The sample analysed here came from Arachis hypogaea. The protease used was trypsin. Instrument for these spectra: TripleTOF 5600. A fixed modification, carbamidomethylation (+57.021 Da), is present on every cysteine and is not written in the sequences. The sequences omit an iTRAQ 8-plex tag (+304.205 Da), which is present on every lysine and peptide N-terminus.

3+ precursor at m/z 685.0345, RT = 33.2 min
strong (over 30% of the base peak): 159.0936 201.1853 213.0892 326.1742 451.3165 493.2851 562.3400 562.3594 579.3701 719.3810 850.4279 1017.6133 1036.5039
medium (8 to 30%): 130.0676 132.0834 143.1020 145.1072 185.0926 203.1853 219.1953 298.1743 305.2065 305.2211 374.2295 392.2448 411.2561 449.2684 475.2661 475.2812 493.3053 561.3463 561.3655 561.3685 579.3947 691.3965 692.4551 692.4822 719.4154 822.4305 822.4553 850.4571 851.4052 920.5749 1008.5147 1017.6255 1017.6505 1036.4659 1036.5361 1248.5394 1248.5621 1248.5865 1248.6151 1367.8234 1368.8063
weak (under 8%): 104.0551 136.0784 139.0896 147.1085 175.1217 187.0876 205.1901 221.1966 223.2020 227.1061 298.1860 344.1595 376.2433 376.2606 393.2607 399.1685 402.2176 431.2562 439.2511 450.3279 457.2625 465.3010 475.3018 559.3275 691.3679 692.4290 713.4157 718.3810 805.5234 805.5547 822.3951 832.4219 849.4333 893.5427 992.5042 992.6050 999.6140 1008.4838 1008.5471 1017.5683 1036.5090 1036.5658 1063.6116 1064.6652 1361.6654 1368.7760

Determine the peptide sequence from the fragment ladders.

The uncharged mass of the precursor at m/z 685.0345 (3+) is 2052.082 Da.

The y series goes from the C-terminus, and its starting value is water plus a proton (19.018):
y1 451.3165: +432.2987 = K(+304.21)
y2 579.3701: +128.0536 = Q
y3 692.4551: +113.0850 = L/I
y4 805.5547: +113.0996 = L/I
y5 920.5749: +115.0202 = D
y6 1017.6255: +97.0506 = P
Last y ion to whole peptide (MH+): 1035.46 = a gap (residues unknown)

b series (read from the N-terminus; start 1.007, a proton):
b1 392.2448: +391.2375 = S with the terminal +304.21
b2 493.2851: +101.0403 = T
b4 719.3810: +226.0959 = a gap, perhaps E + P
b5 850.4279: +131.0469 = M
b6 1036.5090: +186.0811 = W
b8 1248.5865: +212.0775 = a gap, perhaps D + P
b9 1361.6654: +113.0789 = L/I
From: last b ion; to: whole peptide (MH+ - H2O); difference: 673.41 = a gap (residues unknown)

Combined: ST<226.0959>MWPDLLQK. These steps give only the mass of each gap. Any L could be I.

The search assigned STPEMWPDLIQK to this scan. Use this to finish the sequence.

The gap of 226.0959 is PE, calculated 226.095.
Whole peptide: calculated 2052.118 Da, measured 2052.082.

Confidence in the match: 0.99
Identified fragments:
104.0551: immonium M
159.0936: immonium W
392.2448: b1+
399.1685: WPD internal
451.3165: y1+
465.3010: a2+
475.2812: b2-H2O+
493.2851: b2+
561.3655: y2-H2O+
562.3594: a3+
579.3701: y2+
691.3965: a4+
692.4551: y3+
719.3810: b4+
805.5547: y4+
822.4305: y11-H2O++
832.4219: b5-H2O+
850.4279: b5+
920.5749: y5+
999.6140: y6-H2O+
1008.5147: a6+
1017.6255: y6+
1036.5090: b6+
1248.5865: b8+
1361.6654: b9+